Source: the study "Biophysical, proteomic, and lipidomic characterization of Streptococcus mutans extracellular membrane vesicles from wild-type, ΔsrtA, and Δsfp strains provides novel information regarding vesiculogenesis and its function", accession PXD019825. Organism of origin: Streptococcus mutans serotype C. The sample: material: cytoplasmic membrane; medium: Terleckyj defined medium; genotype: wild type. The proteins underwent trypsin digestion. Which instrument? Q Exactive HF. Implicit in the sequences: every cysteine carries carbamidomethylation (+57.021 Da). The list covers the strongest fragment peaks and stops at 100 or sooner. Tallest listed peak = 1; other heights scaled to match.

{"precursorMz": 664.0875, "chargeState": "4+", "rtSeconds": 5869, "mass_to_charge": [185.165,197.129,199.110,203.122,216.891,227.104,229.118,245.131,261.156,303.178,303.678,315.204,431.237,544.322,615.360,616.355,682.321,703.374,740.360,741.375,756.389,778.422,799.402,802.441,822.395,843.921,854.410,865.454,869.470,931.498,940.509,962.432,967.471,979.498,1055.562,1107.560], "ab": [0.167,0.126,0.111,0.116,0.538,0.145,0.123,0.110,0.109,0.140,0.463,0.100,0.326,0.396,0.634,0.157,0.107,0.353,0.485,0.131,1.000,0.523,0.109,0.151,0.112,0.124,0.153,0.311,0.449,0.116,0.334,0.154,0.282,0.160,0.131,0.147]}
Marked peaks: 303.178 y3 +AGR | 431.237 y4 +Q | 544.322 y5 +L | 615.360 y6 +A | 778.422 y7 +Y | 865.454 y8 +S | 979.498 y9 +N | 1107.560 y10 +Q | 756.389 b6 | 869.470 b7 +I | 940.509 b8 +A | 229.118 DL internal
Candidates:
1. LRDLEEIATSFDGVQNSYALQAGR | 0.90
PTMs: none
Molecular formula: C114H181N33O40
Monoisotopic mass: 2652.3144 Da
Precursor error: +2.5 ppm
Matched intensity: 50%
Bonds covered: 11 of 23
Source protein: Ribonuclease Y (rny, Q8DVK7)